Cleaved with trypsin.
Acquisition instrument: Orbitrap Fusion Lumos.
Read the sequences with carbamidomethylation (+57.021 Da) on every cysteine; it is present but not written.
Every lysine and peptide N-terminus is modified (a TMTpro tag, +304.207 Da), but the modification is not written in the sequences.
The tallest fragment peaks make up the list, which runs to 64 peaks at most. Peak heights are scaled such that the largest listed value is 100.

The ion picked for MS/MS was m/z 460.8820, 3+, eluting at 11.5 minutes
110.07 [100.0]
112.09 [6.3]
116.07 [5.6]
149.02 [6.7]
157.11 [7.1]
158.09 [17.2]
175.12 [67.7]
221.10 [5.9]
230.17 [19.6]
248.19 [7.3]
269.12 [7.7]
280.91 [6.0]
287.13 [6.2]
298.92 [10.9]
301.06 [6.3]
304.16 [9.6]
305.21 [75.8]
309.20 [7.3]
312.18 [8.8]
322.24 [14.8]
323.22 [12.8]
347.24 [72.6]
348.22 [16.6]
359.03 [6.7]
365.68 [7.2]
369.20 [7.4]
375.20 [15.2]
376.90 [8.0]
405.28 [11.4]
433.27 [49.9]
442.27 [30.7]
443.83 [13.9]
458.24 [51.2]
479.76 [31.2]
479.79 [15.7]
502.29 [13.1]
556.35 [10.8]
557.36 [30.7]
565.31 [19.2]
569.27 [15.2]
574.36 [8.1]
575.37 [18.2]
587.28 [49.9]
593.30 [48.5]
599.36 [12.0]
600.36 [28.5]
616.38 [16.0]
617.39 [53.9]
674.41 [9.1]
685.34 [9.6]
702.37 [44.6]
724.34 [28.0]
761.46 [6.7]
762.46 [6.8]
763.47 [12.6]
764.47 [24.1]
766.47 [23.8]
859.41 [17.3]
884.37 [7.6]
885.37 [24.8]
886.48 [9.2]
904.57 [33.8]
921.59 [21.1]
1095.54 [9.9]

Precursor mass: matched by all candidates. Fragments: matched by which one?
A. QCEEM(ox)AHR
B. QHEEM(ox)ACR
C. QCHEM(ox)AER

Candidate C. b and y ions that find a matching peak: 4 for A, 2 for B and 7 for C.

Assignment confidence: 99%
Peak identities: imm. H at 110.07, imm. R-NH3 at 112.09, y1-H2O at 157.11, y1-NH3 at 158.09, y1 at 175.12, y2-NH3 at 287.13, y2 at 304.16, whole tag at 305.21, b3++ at 365.68, y3 at 375.20, a1 at 405.28, b1 at 433.27, y4-CH4SO at 458.24, a2 at 565.31, y5-CH4SO at 587.28, b2 at 593.30, a3 at 702.37, y6-CH4SO at 724.34, b4 at 859.41, y7-CH4SO at 884.37